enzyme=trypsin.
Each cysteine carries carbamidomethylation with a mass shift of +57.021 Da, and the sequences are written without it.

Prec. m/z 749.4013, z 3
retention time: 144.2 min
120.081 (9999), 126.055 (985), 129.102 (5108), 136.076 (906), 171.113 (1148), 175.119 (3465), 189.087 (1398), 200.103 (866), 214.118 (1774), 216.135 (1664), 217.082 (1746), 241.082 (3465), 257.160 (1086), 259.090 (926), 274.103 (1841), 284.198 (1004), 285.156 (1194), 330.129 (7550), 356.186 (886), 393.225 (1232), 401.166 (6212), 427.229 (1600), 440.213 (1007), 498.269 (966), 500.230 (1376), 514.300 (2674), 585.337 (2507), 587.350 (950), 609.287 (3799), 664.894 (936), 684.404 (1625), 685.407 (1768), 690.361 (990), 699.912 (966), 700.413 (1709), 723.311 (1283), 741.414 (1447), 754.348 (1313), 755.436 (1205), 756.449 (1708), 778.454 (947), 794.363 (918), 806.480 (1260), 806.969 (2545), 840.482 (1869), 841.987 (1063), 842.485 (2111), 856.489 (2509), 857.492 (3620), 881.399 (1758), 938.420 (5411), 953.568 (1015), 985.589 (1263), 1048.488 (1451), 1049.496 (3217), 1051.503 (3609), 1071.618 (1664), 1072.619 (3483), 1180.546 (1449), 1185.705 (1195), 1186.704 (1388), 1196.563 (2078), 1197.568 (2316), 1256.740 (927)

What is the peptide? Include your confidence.
* SEGLAVLAVLIEIGSANPSYDK [0.99]

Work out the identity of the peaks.
129.102 y1-H2O; 136.076 Y immonium; 189.087 a2; 217.082 b2; 274.103 b3; 284.198 int LAV; 440.213 b5-H2O; 609.287 y5; 741.414 b8; 794.363 y7; 840.482 b9; 881.399 y8; 938.420 y9; 953.568 b10; 1051.503 y10; 1180.546 y11